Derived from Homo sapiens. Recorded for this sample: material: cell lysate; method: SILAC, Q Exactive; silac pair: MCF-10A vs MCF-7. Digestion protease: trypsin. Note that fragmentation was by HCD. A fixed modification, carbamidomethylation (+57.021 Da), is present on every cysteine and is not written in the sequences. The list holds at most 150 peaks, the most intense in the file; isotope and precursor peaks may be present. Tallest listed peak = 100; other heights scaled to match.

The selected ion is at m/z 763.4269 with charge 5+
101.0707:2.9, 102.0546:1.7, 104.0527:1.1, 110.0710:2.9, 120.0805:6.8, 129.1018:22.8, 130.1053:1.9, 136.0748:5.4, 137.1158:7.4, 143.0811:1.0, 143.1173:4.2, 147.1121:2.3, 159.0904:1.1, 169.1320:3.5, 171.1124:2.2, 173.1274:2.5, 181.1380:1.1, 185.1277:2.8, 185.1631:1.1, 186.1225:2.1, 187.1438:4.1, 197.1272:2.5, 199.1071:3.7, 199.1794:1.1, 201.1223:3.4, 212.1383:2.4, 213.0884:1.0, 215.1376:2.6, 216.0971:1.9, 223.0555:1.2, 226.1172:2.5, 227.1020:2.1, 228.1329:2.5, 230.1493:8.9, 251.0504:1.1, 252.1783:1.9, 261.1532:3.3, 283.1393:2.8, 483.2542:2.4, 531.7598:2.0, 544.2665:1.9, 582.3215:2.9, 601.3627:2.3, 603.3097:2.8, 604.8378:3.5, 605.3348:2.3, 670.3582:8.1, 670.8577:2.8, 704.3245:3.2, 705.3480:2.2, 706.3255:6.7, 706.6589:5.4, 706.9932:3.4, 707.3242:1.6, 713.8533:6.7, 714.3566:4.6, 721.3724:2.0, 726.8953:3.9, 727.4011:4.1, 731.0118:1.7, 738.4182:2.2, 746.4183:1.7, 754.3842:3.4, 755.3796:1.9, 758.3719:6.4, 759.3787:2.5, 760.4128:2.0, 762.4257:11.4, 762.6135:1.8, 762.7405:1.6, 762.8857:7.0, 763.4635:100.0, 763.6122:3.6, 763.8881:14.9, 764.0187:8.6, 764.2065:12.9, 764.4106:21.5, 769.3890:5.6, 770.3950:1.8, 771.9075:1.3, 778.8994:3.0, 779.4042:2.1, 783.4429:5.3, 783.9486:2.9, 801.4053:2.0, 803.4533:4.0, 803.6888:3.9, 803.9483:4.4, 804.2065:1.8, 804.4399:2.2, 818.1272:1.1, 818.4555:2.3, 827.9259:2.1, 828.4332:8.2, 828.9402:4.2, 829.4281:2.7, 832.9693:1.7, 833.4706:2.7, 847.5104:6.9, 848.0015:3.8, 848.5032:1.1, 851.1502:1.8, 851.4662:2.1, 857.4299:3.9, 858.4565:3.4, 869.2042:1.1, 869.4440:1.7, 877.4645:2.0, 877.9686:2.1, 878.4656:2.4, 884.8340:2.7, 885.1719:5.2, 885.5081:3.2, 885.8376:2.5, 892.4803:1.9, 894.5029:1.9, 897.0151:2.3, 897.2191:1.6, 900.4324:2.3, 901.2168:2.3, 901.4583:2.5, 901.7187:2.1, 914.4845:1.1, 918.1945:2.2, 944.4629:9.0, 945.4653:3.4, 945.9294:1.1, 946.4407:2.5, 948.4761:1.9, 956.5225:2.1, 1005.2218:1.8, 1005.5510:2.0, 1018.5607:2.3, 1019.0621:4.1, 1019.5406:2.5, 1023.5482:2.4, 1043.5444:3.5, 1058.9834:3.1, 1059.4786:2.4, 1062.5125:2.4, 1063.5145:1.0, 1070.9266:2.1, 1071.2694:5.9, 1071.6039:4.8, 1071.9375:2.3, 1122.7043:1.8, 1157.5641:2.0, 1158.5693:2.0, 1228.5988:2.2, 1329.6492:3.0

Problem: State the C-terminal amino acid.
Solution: K (lysine).

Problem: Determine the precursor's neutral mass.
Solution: The neutral mass is 3812.098 Da, from (m/z − 1.00728) × 5.

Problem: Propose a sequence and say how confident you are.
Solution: TKSTGGAPTFNVTVTKTDKTLVLLMGKEGVHGGLINK 90%

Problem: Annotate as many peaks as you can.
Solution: 102.0546 [immonium E], 104.0527 [immonium M], 110.0710 [immonium H], 120.0805 [immonium F], 129.1018 [y1-18], 130.1053 [y1-18+i], 147.1121 [y1], 159.0904 [b3(2+)], 212.1383 [b2-18], 216.0971 [TGG internal], 226.1172 [GAP internal], 228.1329 [GGL internal], 230.1493 [b2], 261.1532 [y2], 283.1393 [GGAP internal], 531.7598 [b11(2+)], 601.3627 [y6], 603.3097 [b7], 604.8378 [y12(2+)], 605.3348 [y12(2+)+i], 670.3582 [y13(2+)], 670.8577 [y13(2+)+i], 726.8953 [y14(2+)], 727.4011 [y14(2+)+i], 738.4182 [y7], 783.4429 [y15(2+)], 783.9486 [y15(2+)+i], 801.4053 [b9], 818.1272 [y23(3+)], 818.4555 [y23(3+)+i], 832.9693 [y16(2+)], 833.4706 [y16(2+)+i], 851.1502 [y24(3+)], 884.8340 [y25(3+)], 885.1719 [y25(3+)+i], 885.5081 [y25(3+)+2i], 885.8376 [y25(3+)+3i], 894.5029 [y9], 948.4761 [b10], 1023.5482 [y10], 1062.5125 [b11], 1063.5145 [b11+i], 1070.9266 [y30(3+)], 1071.2694 [y30(3+)+i], 1071.6039 [y30(3+)+2i], 1071.9375 [y30(3+)+3i]

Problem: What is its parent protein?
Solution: Profilin-1 (PFN1, P07737), residues 90 to 126.